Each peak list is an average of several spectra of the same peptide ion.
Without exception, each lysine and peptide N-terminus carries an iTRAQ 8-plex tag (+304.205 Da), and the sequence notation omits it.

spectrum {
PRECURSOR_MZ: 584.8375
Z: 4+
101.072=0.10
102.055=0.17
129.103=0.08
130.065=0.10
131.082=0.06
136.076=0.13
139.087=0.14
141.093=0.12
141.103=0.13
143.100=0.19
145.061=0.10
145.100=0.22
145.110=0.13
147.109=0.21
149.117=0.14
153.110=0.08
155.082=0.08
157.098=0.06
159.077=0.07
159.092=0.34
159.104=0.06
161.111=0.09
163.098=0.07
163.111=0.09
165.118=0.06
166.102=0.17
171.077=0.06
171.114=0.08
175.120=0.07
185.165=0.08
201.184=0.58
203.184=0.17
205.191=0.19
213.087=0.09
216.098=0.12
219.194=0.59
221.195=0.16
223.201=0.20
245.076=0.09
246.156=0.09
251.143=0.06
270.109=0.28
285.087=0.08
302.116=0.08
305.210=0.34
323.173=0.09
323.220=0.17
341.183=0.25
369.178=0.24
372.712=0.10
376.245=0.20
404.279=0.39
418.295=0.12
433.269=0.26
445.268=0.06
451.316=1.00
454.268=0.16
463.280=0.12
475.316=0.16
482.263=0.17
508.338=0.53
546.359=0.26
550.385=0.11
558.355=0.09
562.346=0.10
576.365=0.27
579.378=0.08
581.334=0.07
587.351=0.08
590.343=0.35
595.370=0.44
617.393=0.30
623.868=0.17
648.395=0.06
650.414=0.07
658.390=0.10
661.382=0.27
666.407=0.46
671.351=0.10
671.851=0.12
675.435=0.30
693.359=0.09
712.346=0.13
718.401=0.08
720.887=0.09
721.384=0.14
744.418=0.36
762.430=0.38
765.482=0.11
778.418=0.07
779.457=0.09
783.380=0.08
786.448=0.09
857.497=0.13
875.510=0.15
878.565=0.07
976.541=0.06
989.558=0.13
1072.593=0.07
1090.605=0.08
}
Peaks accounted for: 451.316 = y1; 508.338 = y2; 595.370 = y3; 666.407 = y4; 765.482 = y5; 878.565 = y6; 623.868 = y10(2+); 404.279 = b1; 475.316 = b2; 590.343 = b3; 661.382 = b4; 762.430 = b5; 875.510 = b6; 989.558 = b7; 1090.605 = b8; 246.156 = y2-NH3(2+); 648.395 = y4-H2O; 744.418 = b5-H2O; 857.497 = b6-H2O; 1072.593 = b8-H2O; 562.346 = a3; 779.457 = p(3+); 216.098 = internal-ASG; 270.109 = internal-PN(deam)G; 369.178 = internal-PN(deam)GV; 482.263 = internal-PN(deam)GVL; 581.334 = internal-PN(deam)GVLV; 305.210 = whole tag
Leading candidate: VADATINTPN(deam)GVLVASGK
Confidence: 0.99
Could also be: nothing close
Mods: deamidation on N10; Calculated mass: 2335.3208 Da; Intensity explained: 40%; Cleavages seen: 14 of 17; Source protein: Ribosome-associated inhibitor A (raiA, P0AD49); Location: 49-66; Taxon: Escherichia coli; Stretches of unproven order: P9-V12

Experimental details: Origin (species): Escherichia coli. Fragmentation technique: HCD.